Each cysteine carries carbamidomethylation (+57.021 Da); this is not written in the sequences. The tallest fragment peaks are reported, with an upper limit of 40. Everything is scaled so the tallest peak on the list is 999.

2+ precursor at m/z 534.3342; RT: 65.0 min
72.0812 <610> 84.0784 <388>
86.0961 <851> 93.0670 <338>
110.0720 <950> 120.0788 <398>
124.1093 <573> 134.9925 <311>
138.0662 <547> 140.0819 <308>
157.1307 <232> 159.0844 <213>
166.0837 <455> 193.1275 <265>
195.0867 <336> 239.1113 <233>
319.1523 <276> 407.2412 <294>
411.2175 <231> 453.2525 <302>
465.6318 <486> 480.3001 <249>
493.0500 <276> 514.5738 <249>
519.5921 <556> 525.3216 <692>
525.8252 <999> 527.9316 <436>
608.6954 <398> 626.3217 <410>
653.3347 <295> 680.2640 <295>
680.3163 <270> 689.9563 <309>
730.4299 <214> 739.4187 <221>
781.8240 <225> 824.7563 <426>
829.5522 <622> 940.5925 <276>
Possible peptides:
  HTFLPVLIK (confidence 60%)
Matched peaks:
525.83,precursor-NH3^2
110.07,imm. H
86.10,imm. L/I
525.32,precursor-H2O^2
829.55,y7
72.08,imm. V
120.08,imm. F
239.11,b2

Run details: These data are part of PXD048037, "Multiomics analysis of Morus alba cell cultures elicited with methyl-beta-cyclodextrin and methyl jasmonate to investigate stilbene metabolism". Sample origin: Morus alba. Sample conditions: material: suspension culture cells; extract: total protein, phenol extraction, tryptic digest; time: 72 h. Cleavage enzyme: trypsin. Note that the data were acquired on 6550 iFunnel Q-TOF LC/MS with CID fragmentation.